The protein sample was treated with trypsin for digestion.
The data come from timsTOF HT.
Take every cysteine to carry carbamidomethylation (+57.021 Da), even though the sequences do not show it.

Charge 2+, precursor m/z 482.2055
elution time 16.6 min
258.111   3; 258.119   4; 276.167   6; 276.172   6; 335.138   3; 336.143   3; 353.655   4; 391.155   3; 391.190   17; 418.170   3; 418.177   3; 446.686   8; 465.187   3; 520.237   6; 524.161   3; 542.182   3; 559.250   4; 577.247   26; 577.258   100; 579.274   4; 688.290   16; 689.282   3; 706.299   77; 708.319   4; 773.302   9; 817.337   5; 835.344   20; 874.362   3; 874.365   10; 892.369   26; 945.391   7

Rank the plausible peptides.
AGEEGEDTR
Chance of being right: 99%

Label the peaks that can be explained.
{"b3": 258.111, "y2": 276.167, "y6++": 353.655, "y3": 391.190, "y7++": 418.177, "y8++": 446.686, "y4": 520.237, "y5-H2O": 559.250, "y5": 577.258, "y6-H2O": 688.290, "y6-NH3": 689.282, "y6": 706.299, "y7-H2O": 817.337, "y7": 835.344, "y8-H2O": 874.362, "y8": 892.369}